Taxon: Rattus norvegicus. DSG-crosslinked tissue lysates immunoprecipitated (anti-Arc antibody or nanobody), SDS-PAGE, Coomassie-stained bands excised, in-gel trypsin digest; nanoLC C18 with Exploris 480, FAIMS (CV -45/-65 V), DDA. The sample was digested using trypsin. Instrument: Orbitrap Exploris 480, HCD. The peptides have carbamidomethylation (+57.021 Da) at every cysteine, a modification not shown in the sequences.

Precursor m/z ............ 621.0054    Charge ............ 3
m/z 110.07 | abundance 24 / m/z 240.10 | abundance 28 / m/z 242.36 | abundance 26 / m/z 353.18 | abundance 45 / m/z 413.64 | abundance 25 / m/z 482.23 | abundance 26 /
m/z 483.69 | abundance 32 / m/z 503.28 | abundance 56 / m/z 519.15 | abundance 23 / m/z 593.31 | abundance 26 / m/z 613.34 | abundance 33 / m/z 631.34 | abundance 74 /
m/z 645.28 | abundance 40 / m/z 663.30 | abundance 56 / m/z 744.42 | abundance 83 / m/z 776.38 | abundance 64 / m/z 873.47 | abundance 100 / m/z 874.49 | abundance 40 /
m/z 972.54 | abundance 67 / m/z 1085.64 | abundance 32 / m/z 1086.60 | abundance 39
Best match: EQLEYIIVELQDQLK, 99%
PTMs: none
Chemical formula: C84H137N19O28
Theoretical neutral mass: 1859.9880 Da
Precursor error: +3.4 ppm
Explained intensity: 71%
Species: Rattus norvegicus
Measured neutral mass: 1859.994 Da
Order not shown by the fragments: E1-Y5, D12-K15
Labelled peaks:
503.28	y4+
631.34	y5+
744.42	y6+
873.47	y7+
972.54	y8+
1085.64	y9+
663.30	b5+
776.38	b6+
240.10	b2-H2O+
353.18	b3-H2O+
482.23	b4-H2O+
645.28	b5-H2O+